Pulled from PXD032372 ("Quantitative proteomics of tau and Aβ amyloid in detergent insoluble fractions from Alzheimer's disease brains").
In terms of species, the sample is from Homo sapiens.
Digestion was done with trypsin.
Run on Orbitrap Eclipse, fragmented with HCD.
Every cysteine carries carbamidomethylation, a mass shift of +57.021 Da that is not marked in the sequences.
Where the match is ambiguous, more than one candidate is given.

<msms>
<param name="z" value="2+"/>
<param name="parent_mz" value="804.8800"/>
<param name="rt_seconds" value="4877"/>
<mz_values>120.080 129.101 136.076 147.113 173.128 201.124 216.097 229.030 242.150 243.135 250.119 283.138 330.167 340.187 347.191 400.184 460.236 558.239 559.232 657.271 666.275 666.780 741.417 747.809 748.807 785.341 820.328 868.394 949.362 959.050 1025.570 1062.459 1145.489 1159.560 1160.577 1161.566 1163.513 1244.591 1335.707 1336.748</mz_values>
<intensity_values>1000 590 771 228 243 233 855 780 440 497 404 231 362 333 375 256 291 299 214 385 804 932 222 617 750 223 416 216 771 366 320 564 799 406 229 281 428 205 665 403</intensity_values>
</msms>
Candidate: NYFEHEELTVSQL (prob. 90%)
Monoisotopic mass: 1607.7468 Da
Precursor mass error: -0.8 ppm
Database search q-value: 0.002
Measured neutral mass: 1607.745 Da
Cleavage: one end was not made by the enzyme
Stretches of unproven order: N1-E6, S11-L13
Annotated peaks: 120.080 (immonium F), 136.076 (immonium Y), 242.150 (y2-H2O), 243.135 (y2-NH3), 250.119 (a2), 330.167 (y3-NH3), 347.191 (y3), 666.780 (b11-NH3²⁺), 820.328 (b6), 949.362 (b7), 1062.459 (b8), 1145.489 (b9-H2O), 1163.513 (b9)